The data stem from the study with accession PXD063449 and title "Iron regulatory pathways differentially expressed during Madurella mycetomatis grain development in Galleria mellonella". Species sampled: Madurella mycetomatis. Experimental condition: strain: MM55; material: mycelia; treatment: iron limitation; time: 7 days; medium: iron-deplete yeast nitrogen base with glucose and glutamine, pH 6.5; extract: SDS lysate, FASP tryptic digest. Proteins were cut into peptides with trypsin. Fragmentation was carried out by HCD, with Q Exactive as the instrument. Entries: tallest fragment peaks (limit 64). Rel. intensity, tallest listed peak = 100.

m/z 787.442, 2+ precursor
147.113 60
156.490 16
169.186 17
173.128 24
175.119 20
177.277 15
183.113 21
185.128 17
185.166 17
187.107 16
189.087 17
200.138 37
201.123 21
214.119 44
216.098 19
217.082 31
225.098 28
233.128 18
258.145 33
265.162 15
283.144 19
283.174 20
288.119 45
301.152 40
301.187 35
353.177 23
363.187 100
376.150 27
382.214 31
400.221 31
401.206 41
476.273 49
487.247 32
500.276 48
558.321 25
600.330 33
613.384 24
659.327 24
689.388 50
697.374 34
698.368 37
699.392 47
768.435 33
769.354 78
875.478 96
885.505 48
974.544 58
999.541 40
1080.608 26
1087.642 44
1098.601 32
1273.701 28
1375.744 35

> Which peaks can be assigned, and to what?
y1 at 147.113 | IS-28 internal at 173.128 | b2-17 at 183.113 | VS internal at 187.107 | SE-28 internal at 189.087 | b2 at 200.138 | IS internal at 201.123 | VN internal at 214.119 | SE internal at 217.082 | y2-18 at 258.145 | b3-18 at 283.174 | TGE internal at 288.119 | SVN internal at 301.152 | b3 at 301.187 | y3 at 363.187 | VSVN internal at 400.221 | y4 at 476.273 | b5 at 487.247 | b10^2 at 500.276 | y5-17 at 558.321 | b6 at 600.330 | y6 at 689.388 | b7 at 699.392 | b8-18 at 768.435 | y8 at 875.478 | b9 at 885.505 | y9 at 974.544 | b10 at 999.541 | b11-18 at 1080.608 | y10 at 1087.642 | b11 at 1098.601 | y12 at 1273.701

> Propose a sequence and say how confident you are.
1. KATGEIVSVNVISEK (confidence 99%)

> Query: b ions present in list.
b2, b3, b5, b6, b7, b9, b10 and b11.

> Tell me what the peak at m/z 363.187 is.
Ion y3 is the peak at m/z 363.187: the last 3 residues (SEK), charge 1+.